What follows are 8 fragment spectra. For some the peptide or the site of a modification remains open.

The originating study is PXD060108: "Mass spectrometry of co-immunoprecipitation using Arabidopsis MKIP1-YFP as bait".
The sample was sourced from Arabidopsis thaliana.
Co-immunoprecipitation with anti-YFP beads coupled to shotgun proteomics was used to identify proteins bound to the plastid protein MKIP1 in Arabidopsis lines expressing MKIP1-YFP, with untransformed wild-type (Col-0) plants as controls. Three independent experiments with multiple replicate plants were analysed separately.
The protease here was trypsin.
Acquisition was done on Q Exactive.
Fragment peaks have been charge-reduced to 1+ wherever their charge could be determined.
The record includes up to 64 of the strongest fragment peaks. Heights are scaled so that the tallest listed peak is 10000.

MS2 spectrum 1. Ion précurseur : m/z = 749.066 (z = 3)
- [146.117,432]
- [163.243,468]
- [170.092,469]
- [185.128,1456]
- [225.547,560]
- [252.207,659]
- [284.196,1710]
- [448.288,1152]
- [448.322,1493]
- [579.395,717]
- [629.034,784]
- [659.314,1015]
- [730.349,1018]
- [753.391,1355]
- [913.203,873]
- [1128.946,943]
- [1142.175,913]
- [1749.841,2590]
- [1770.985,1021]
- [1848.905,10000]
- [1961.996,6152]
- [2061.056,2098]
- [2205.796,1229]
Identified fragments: 1848.905 (y15) | 1961.996 (y16) | 2061.056 (y17) | 185.128 (b2) | 284.196 (b3)
Interpretation: LAVLWDEDLLYGLTSFVYK (weak)

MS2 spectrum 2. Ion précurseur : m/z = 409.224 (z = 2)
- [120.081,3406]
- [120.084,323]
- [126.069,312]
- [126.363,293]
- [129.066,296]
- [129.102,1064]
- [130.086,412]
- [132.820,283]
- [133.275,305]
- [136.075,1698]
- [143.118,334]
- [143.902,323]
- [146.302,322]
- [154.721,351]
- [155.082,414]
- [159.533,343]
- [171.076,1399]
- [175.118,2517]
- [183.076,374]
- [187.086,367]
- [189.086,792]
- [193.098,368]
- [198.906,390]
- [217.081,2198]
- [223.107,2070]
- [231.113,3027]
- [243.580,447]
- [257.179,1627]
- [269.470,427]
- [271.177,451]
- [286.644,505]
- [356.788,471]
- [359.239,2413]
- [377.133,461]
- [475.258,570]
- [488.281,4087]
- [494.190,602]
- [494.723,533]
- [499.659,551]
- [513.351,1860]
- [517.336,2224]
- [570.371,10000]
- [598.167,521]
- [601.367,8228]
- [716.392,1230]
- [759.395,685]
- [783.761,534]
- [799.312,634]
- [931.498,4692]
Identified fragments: 175.118 (y1) | 359.239 (y3) | 488.281 (y4) | 601.367 (y5) | 716.392 (y6) | 217.081 (b2) | 271.177 (y2-17) | 189.086 (a2)
Interpretation: TDLEALR (strong)
PTMs: none | Order not shown by the fragments: A5-L6

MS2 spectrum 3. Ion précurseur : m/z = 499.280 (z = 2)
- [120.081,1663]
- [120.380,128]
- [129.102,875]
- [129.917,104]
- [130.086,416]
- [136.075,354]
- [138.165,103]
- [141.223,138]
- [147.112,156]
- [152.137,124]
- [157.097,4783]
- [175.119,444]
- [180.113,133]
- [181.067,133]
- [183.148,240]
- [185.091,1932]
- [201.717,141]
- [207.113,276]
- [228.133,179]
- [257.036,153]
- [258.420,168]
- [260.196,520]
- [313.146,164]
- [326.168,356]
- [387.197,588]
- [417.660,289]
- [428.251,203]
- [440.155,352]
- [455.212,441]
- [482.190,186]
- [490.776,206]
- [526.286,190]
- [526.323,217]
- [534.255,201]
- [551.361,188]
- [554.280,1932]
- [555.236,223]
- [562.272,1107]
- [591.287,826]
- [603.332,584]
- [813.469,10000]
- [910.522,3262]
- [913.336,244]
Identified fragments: 147.112 (y1) | 260.196 (y2) | 603.332 (y5) | 813.469 (y7) | 910.522 (y8) | 185.091 (b2) | 129.102 (y1-18) | 130.086 (y1-17) | 157.097 (a2) | 326.168 (int(PID)) | 455.212 (int(PIDE)) | 554.280 (int(PIDEV))
Interpretation: SPPIDEVIK (moderate)

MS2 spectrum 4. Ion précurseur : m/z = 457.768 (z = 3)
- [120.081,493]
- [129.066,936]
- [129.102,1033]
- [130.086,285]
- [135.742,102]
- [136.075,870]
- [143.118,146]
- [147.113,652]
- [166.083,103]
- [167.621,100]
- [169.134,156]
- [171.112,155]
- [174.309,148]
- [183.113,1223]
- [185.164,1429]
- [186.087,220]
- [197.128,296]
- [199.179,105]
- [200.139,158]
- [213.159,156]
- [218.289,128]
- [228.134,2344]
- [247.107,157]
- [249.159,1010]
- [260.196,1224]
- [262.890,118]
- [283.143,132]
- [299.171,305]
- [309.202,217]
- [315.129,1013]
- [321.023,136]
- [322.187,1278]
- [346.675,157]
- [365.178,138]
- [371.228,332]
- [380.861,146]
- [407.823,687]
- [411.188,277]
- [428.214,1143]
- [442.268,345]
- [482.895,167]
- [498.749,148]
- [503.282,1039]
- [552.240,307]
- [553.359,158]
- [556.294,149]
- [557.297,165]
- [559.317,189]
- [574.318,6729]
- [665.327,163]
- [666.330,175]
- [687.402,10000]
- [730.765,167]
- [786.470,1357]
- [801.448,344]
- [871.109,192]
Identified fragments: no assignments
Interpretation: not identified

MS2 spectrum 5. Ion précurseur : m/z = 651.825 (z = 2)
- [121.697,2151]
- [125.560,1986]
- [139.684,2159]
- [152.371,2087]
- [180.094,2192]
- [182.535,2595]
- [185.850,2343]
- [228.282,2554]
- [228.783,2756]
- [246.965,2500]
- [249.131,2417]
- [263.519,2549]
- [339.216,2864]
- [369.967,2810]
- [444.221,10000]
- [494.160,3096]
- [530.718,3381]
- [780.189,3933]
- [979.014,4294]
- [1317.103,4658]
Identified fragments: 444.221 (y4)
Interpretation: FAVENGLQGDPR (weak)

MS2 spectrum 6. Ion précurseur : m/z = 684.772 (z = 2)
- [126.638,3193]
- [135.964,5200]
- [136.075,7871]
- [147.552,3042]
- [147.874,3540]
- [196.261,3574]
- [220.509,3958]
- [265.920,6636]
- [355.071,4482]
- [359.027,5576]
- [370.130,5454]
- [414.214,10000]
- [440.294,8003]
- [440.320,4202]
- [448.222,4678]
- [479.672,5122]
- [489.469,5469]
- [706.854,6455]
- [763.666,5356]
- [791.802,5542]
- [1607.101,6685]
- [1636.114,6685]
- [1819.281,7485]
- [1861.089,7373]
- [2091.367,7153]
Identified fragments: no assignments
Interpretation: no peptide assigned

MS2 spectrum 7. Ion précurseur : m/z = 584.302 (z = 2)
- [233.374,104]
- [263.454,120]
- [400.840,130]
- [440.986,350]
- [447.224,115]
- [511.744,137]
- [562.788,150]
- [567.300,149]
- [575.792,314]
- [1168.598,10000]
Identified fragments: 447.224 (b4) | 575.792 (prec-17^2+)
Interpretation: TTIMM[Oxidation]KRDR (very weak); alternatively TTIM[Oxidation]MKRDR (very weak)
The peaks do not settle the modification site.

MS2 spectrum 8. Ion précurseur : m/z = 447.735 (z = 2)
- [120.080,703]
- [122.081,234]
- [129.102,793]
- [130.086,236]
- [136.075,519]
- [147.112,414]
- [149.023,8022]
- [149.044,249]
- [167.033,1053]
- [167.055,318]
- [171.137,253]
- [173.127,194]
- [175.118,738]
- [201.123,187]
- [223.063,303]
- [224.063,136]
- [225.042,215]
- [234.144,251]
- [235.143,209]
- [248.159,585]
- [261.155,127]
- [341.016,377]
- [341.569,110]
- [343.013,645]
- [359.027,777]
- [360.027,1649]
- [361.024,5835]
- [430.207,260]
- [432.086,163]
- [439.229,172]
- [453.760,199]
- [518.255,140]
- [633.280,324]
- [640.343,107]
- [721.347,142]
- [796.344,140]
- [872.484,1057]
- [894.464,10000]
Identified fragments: no assignments
Interpretation: unassigned